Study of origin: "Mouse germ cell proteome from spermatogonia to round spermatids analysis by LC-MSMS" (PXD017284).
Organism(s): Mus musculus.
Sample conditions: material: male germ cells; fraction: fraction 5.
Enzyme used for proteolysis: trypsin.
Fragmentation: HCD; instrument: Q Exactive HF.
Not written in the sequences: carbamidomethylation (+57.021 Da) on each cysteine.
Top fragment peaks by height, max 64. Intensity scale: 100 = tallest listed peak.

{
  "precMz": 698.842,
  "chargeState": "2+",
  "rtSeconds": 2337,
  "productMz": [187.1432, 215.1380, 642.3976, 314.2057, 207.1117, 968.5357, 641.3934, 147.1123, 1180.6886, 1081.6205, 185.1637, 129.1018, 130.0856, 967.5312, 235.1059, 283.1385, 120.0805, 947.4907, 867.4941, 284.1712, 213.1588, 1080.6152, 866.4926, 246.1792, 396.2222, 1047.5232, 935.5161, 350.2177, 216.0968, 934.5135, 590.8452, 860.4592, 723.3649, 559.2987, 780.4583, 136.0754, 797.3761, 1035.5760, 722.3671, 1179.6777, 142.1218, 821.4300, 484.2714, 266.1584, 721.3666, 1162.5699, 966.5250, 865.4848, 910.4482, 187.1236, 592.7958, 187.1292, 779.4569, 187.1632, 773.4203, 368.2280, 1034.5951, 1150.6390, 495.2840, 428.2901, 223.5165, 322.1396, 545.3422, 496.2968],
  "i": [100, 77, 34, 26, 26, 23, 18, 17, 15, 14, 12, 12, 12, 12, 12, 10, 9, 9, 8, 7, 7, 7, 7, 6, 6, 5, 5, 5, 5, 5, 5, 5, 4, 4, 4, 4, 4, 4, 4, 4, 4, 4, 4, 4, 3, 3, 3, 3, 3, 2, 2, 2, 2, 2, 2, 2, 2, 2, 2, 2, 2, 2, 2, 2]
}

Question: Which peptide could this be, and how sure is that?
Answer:
* SFSQSSTLFQHK (prob. 0.99)

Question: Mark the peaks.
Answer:
ion	m/z
F immonium	120.0805
y1-H2O+	129.1018
y1-NH3+	130.0856
y1+	147.1123
a2+	207.1117
b2+	235.1059
y2-H2O+	266.1584
y2+	284.1712
b3+	322.1396
y4+	559.2987
y6+	773.4203
y7+	860.4592
y8+	947.4907
y10+	1162.5699